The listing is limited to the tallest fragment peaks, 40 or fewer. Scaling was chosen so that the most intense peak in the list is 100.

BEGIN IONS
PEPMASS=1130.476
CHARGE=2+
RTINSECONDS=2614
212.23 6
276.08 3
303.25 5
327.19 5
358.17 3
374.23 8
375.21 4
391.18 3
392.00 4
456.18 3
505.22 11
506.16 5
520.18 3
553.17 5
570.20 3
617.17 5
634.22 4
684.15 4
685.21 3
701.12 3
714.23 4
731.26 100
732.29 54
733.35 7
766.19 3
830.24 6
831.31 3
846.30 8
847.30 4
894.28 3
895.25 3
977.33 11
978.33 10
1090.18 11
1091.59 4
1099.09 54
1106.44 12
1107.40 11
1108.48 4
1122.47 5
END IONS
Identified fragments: b2 276.08; y2 303.25; y3 374.23; b3 391.18; y4 505.22; b4 520.18; y6-17 714.23; y6 731.26; y6 isotope 732.29; y7 846.30; y7 isotope 847.30; b7 894.28; y8 977.33; y9 1106.44
Top hit: KM(ox)DENMEFLEMDPEMAQR [more likely than not, 75%] / KMDENM(ox)EFLEMDPEMAQR [less likely, 20%]
From protein: Vegetative protein 296 (sufC, P80866)

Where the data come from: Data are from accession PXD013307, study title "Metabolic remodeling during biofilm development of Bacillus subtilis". Origin (species): Bacillus subtilis subsp. subtilis NCIB 3610 = ATCC 6051 = DSM 10. Recorded for this sample: strain: NCIB 3610; material: pellicle biofilm cells; time: 28 h. The proteins had been digested by trypsin. Which fragmentation method? HCD. The fragment scans are low resolution (about ±0.5 m/z).